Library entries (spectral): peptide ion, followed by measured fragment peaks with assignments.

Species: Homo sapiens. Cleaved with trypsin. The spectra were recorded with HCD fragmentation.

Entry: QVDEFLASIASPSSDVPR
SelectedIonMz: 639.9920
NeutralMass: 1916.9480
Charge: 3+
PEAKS
101.07=3 [a1]
102.06=5 [E immonium]
103.05=4
104.05=4
120.08=58 [F immonium]
129.10=8
130.09=12
136.08=9
147.11=5
157.10=11 [int SP-CO]
159.08=4 [int AS]
166.09=20
169.13=19
173.13=11 [int SI-CO]
175.07=3 [int SS]
175.11=4
175.12=8 [y1]
183.11=13 [int SI-H2O]
185.09=9 [int SP]
187.14=19
200.14=14 [a2]
201.12=10 [int SI]
203.10=12
215.14=7
217.14=20
226.12=10
228.13=3 [b2]
234.14=3
244.16=4
245.08=12 [int DE]
245.13=18
254.15=8
255.15=9 [y2-NH3]
272.17=12 [y2]
279.12=3
279.17=5
309.16=4
314.10=3
326.14=3 [b3-NH3]
327.17=3
343.16=3 [b3]
357.14=5
362.17=3
371.24=25 [y3]
379.20=28 [y7^2+]
387.15=12 [int PSSD]
392.14=8 [int DEF]
392.20=4
397.21=8
422.71=3 [y8^2+]
423.71=3
427.70=3
436.71=13
455.18=9 [b4-NH3]
472.20=3 [b4]
493.75=3
505.23=5 [int DEFL]
510.29=3
570.26=4
573.30=13 [y5]
601.26=4 [b5-H2O]
602.24=3
604.29=3
619.27=11 [b5]
638.33=3
657.36=12
660.33=31 [y6]
672.40=25
673.40=26
698.34=3
715.33=5 [b6-NH3]
732.35=13 [b6]
739.37=3 [y7-H2O]
757.38=100 [y7]
757.52=3
785.38=3 [b7-H2O]
787.43=11
788.43=13
801.38=9
803.39=8 [b7]
804.41=5
811.44=3
819.39=8
828.39=3
844.41=58 [y8]
854.40=5
870.33=4
872.41=26 [b8-H2O]
886.49=4
887.34=4
887.50=10
890.42=14 [b8]
897.44=10 [y9-H2O]
915.45=43 [y9]
984.42=3
1033.56=5
1034.57=21
1064.55=9
1076.52=3
1115.57=3 [y11]
Estimated confidence: 99%

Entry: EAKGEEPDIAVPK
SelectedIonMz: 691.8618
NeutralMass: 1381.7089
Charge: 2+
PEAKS
101.07=3
102.06=2 [a1]
110.07=3
120.08=2
129.10=44 [y1-H2O]
130.09=2 [y1-NH3]
137.10=1
137.12=18
143.12=3 [int AV-CO]
147.11=8 [y1]
155.12=2
155.13=5
169.10=3
171.11=4 [int AV]
173.09=4 [a2]
183.08=3 [b2-H2O]
185.13=4 [int IA]
186.12=1 [int KG]
200.14=3 [int AK]
201.09=2 [b2]
201.12=2
203.12=4
212.10=1
213.09=1 [int PD]
226.12=1
226.16=10 [y2-H2O]
227.14=1 [y2-NH3]
231.12=7
242.15=2
244.17=100 [y2]
250.20=3
252.18=2
270.18=1
297.16=3
300.16=2 [int DIA]
303.10=4
311.17=2 [b3-H2O]
329.18=3 [b3]
343.23=5 [y3]
368.19=2 [b4-H2O]
386.20=2 [b4]
397.21=2 [int PDIA]
414.27=2 [y4]
428.26=3
476.23=2 [b9-H2O^2+]
485.23=3 [b9^2+]
496.28=2 [int PDIAV]
497.24=3 [b5-H2O]
515.25=4 [b5]
518.78=2
519.28=3
520.75=2 [b10^2+]
527.36=3 [y5]
561.28=3 [b11-H2O^2+]
562.84=1
575.32=2
575.82=6
579.30=1
579.80=2
591.82=18 [y11^2+]
625.32=1
626.28=3 [b6-H2O]
627.34=9 [y12^2+]
632.83=1
641.35=4
644.29=6 [b6]
658.36=1
658.86=2
669.31=6
669.82=4
673.86=1
682.35=1
682.86=47 [precursor-H2O^2+]
712.32=1
717.89=3
718.39=3
739.44=9 [y7]
766.88=1
767.38=3
771.40=2
811.39=4
838.36=2 [b8-H2O]
840.41=2
856.37=5 [b8]
868.48=4 [y8]
900.44=4
901.44=5
939.48=5
969.46=1 [b9]
997.53=3 [y9]
1022.48=3 [b10-H2O]
1036.55=3
1037.55=4
1040.49=8 [b10]
1054.54=19 [y10]
1093.55=1
1111.56=2 [a11]
1121.55=9 [b11-H2O]
1139.56=24 [b11]
1150.65=3
Estimated confidence: 99%